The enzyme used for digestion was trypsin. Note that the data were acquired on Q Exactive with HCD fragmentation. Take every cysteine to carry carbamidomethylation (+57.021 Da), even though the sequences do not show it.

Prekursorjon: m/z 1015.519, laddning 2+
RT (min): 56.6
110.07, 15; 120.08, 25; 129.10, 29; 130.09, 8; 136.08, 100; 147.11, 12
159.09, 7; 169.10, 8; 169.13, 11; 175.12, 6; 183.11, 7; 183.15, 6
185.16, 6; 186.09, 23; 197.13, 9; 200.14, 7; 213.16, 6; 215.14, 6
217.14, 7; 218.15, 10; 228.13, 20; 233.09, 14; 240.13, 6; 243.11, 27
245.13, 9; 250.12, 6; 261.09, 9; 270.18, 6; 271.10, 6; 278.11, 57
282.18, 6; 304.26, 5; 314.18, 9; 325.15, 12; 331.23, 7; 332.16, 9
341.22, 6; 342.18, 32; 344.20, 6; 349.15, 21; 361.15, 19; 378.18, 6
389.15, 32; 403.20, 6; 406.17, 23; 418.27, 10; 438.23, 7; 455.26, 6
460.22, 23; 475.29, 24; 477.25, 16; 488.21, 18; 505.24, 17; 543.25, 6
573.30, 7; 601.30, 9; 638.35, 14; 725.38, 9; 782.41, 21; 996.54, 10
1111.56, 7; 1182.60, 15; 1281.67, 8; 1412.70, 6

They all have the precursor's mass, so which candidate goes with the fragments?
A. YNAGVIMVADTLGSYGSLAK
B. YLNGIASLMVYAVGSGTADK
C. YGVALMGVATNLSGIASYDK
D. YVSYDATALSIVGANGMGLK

Answer: A (YNAGVIMVADTLGSYGSLAK).

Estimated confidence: 99%
Ions assigned: y1-H2O at 129.10, y1-NH3 at 130.09, imm. Y at 136.08, y1 at 147.11, internal VI-CO at 185.16, internal NA at 186.09, internal TL-H2O at 197.13, y2-H2O at 200.14, internal VI at 213.16, internal TL at 215.14, internal IM-CO at 217.14, y2 at 218.15, internal AGV at 228.13, internal NAG at 243.11, internal IM at 245.13, a2 at 250.12, b2-NH3 at 261.09, internal GVI at 270.18, b2 at 278.11, y3 at 331.23, internal AGVI at 341.22, internal NAGV at 342.18, internal VIM at 344.20, b3 at 349.15, a4 at 378.18, b4-NH3 at 389.15, b4 at 406.17, y4 at 418.27, y5 at 475.29, a5 at 477.25, b5-NH3 at 488.21, b5 at 505.24, b6-NH3 at 601.30, y6 at 638.35, y7 at 725.38, y8 at 782.41, y10 at 996.54, y11 at 1111.56, y12 at 1182.60, y13 at 1281.67, y14 at 1412.70